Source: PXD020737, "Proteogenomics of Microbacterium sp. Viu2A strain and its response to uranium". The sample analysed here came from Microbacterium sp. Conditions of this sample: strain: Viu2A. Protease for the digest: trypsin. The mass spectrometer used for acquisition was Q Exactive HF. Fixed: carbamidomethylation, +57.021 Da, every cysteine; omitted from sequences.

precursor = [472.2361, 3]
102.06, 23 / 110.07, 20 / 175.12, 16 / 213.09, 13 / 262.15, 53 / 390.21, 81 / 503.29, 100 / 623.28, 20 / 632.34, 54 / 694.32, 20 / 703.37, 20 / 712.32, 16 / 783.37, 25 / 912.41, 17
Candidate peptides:
  VTHSESAAELQSR, 0.99
Mods: none
Calculated monoisotopic mass: 1413.6848 Da
Mass error: +1.2 ppm
Share of listed intensity explained: 97%
Protein match: Formyltetrahydrofolate deformylase (purU, A0ACD4B4R7)
Location: 240-252
Measured neutral mass: 1413.686 Da
Order not shown by the fragments: V1-A7
Peaks accounted for: immonium E (102.06), immonium H (110.07), y1 (175.12), y2 (262.15), y3 (390.21), y4 (503.29), b6-H2O (623.28), y5 (632.34), b7-H2O (694.32), y6 (703.37), b7 (712.32), b8 (783.37), b9 (912.41)